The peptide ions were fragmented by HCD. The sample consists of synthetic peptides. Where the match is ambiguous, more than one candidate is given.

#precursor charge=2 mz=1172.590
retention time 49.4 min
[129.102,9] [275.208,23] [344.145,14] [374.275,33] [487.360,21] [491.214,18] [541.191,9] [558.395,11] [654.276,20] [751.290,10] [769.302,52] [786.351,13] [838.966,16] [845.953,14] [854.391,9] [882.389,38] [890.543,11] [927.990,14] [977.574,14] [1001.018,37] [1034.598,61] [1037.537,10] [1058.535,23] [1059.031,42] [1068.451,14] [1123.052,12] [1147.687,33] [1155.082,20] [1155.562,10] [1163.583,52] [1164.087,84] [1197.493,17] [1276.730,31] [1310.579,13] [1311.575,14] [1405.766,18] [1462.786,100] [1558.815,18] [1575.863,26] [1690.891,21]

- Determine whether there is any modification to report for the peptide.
  None to report.

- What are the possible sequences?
  VEDFYDIGEELGSGQFAIVKK [99%]

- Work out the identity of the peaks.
  y1-H2O	129.10
y2	275.21
b3	344.15
y3	374.28
y4	487.36
b4	491.21
internal DFYD	541.19
y5	558.40
b5	654.28
b6-H2O	751.29
b6	769.30
y16^2	845.95
a7	854.39
b7	882.39
y8	890.54
y9	977.57
y18^2	1001.02
y10	1034.60
y19^2	1058.54
y19^2+i	1059.03
b9	1068.45
y20^2	1123.05
y11	1147.69
parent-H2O^2	1163.58
parent-H2O^2+i	1164.09
b10	1197.49
y12	1276.73
b11	1310.58
b11+i	1311.58
y13	1405.77
y14	1462.79
y15	1575.86
y16	1690.89